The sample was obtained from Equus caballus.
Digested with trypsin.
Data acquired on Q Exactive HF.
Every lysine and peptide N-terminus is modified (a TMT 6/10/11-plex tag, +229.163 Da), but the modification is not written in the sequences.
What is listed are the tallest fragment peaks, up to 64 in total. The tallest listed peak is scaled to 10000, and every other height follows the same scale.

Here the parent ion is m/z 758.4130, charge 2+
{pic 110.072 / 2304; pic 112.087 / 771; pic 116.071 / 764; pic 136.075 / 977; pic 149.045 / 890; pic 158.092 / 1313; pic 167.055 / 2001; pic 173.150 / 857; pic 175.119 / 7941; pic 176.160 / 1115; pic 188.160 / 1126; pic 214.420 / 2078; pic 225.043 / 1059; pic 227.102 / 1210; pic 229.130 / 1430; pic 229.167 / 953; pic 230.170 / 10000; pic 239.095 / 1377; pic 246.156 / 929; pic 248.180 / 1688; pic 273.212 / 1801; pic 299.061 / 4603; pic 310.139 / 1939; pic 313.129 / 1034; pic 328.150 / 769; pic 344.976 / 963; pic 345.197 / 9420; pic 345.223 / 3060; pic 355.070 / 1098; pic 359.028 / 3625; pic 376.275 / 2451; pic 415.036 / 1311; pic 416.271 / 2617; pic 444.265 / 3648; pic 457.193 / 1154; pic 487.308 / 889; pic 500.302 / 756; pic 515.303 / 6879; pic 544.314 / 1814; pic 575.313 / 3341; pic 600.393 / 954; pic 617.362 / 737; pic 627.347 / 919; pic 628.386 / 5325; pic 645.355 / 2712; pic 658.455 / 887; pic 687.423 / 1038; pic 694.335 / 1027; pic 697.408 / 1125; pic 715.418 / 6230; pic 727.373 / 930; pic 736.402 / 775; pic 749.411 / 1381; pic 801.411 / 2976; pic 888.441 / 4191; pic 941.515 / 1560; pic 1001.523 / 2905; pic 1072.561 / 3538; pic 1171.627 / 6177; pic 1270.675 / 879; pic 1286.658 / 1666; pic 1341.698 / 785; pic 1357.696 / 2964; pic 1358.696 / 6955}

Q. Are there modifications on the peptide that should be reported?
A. No, none.

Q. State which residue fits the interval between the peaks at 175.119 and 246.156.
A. Gap: 71.037 | Match: alanine (A) | Residue mass: 71.037

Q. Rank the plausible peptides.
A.
- DVALSPETEVAR (confidence 0.99)

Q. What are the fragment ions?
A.
m/z 230.170: whole tag
m/z 345.197: b1
m/z 175.119: y1
m/z 515.303: b3
m/z 715.418: b5
m/z 628.386: b4
m/z 888.441: y8
m/z 444.265: b2
m/z 1072.561: y10
m/z 575.313: y5
m/z 345.223: y3
m/z 801.411: y7
m/z 1001.523: y9
m/z 416.271: a2
m/z 310.139: internal-PET-H2O
m/z 941.515: b7
m/z 229.130: y2-NH3
m/z 749.411: prec-H2O(2+)
m/z 158.092: y1-NH3
m/z 227.102: internal-PE
m/z 457.193: internal-PETE
m/z 697.408: b5-H2O
m/z 687.423: a5
m/z 600.393: a4
m/z 246.156: y2
m/z 487.308: a3
m/z 1270.675: b10
m/z 1341.698: b11
m/z 112.087: Imm-R-NH3
m/z 328.150: internal-PET

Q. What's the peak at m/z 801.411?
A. At m/z 801.411 the ion is y7, which denotes the last 7 residues (PETEVAR), charge 1+.